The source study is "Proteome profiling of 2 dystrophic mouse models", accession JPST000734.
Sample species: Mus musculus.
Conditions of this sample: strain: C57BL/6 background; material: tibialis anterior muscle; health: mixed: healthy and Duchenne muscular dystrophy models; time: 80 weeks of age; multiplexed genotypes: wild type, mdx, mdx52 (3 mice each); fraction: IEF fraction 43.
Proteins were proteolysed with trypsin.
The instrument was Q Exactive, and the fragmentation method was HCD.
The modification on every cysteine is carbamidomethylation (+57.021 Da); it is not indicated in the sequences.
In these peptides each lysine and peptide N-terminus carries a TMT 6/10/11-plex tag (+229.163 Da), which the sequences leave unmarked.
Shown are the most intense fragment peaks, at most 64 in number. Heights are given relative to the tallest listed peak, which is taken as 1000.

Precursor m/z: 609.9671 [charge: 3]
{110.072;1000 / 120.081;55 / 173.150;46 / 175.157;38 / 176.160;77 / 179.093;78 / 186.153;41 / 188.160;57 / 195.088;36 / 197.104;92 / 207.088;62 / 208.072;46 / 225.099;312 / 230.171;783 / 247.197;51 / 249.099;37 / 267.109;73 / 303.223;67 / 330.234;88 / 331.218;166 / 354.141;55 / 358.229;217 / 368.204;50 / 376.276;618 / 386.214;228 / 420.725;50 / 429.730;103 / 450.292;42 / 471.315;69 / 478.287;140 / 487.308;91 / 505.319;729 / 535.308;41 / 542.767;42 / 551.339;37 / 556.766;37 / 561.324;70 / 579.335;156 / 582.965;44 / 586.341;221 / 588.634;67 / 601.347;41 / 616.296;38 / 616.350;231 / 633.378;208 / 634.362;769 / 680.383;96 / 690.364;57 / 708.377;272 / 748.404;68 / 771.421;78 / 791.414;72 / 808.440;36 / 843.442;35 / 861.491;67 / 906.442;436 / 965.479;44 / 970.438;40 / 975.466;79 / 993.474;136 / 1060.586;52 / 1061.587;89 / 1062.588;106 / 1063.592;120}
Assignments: 376.276: y1, 505.319: y2, 634.362: y3, 771.421: y4, 386.214: y4 2+, 429.730: y5 2+, 331.218: b1, 478.287: b2, 579.335: b3, 708.377: b4, 970.438: b6, 487.308: y2-H2O, 616.350: y3-H2O, 420.725: y5-H2O 2+, 561.324: b3-H2O, 690.364: b4-H2O, 791.414: b5-CH4SO, 906.442: b6-CH4SO, 993.474: b7-CH4SO, 303.223: a1, 450.292: a2, 551.339: a3, 680.383: a4, 588.634: parent-CH4SO 3+, 197.104: internal-SH-CO, 207.088: internal-SH-H2O, 225.099: internal-SH, 249.099: internal-HE-H2O, 267.109: internal-HE, 354.141: internal-SHE, 110.072: immonium H, 120.081: immonium F, 230.171: cleaved tag
Sequence: TFTEM(ox)DSHEEK
P(correct): 0.99
Calculated monoisotopic mass: 1826.8762 Da
Cleavages seen: 9 of 10
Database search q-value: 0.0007
Species: Mus musculus
Order not fixed by the main ion series: M5-D6